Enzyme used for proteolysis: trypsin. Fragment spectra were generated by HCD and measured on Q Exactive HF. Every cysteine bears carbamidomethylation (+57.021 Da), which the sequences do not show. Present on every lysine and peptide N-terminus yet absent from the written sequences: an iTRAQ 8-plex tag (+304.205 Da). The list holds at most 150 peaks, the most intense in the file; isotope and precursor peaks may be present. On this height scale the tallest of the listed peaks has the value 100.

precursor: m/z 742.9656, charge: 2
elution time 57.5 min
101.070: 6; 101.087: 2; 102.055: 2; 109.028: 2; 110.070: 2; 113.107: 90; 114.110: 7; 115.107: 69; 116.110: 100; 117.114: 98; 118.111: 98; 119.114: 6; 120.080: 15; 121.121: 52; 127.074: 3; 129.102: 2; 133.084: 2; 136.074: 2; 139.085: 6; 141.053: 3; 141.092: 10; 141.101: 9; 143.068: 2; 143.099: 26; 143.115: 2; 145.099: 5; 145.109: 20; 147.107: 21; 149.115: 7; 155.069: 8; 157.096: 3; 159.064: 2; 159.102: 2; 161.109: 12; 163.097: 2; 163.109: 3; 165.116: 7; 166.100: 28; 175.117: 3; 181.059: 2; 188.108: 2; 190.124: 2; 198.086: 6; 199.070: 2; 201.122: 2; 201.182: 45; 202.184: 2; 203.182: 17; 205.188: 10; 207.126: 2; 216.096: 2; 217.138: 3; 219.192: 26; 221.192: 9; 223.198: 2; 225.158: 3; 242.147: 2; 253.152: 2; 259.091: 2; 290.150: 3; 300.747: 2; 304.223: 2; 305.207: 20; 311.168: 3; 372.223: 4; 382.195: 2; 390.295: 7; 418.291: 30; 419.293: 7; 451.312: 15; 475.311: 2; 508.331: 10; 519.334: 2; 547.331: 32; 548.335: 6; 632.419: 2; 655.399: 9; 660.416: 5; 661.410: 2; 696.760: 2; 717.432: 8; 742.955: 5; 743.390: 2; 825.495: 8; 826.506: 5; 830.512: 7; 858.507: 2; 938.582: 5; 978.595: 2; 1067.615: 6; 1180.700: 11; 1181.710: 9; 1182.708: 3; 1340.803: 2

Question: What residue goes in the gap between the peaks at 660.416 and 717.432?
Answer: The difference is 57.016, which corresponds to glycine (G), residue mass 57.021.

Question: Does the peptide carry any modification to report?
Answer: No, there is none to report.

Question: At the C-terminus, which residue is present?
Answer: The residue is lysine (K).

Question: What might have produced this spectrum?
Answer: IEIGLFGK
Confidence: firm

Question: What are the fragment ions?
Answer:
- 102.06: E immonium
- 113.11: reporter
- 114.11: reporter
- 115.11: reporter
- 116.11: reporter
- 117.11: reporter
- 118.11: reporter
- 119.11: reporter
- 121.12: reporter
- 305.21: tag ion
- 390.30: a1
- 418.29: b1
- 419.29: b1 isotope
- 451.31: y1
- 508.33: y2
- 519.33: a2
- 547.33: b2
- 548.34: b2 isotope
- 632.42: a3
- 655.40: y3
- 660.42: b3
- 717.43: b4
- 742.96: precursor^2+
- 825.50: y5
- 826.51: y5 isotope
- 830.51: b5
- 938.58: y6
- 1067.62: y7